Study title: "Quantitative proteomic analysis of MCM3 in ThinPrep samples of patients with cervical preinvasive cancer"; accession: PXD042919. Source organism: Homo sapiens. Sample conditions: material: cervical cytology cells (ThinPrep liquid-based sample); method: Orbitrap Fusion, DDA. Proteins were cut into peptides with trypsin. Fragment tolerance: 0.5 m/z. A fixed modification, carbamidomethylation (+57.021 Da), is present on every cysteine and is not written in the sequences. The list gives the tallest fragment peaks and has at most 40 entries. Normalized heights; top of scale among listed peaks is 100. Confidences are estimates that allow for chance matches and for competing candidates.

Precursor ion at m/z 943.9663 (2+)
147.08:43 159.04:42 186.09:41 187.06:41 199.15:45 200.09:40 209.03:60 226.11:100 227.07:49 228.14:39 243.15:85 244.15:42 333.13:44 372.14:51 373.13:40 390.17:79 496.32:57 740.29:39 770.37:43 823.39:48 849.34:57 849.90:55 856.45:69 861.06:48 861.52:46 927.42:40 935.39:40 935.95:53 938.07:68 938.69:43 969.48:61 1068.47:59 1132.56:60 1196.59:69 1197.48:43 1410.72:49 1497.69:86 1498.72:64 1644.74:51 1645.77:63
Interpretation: NKFSDVQVLCSLYGEK [0.99]
Formula: C83H131N21O27S
Calculated monoisotopic mass: 1885.9244 Da
Precursor mass error: -3.4 ppm
Share of listed intensity explained: 55%
Bond coverage: 10 of 15
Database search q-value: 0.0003
Source protein: Envoplakin (EVPL, Q92817)
Taxon: Homo sapiens
Observed mass: 1885.918 Da
Identified fragments: y1 at 147.08, b2-NH3 at 226.11, b2 at 243.15, y3 at 333.13, b3-H2O at 372.14, b3 at 390.17, y4 at 496.32, y14^2+ at 823.39, y7 at 856.45, p-NH3^2+ at 935.95, y8 at 969.48, y9 at 1068.47, y10 at 1196.59, y10 isotope at 1197.48, y12 at 1410.72, y13 at 1497.69, y13 isotope at 1498.72, y14 at 1644.74, y14 isotope at 1645.77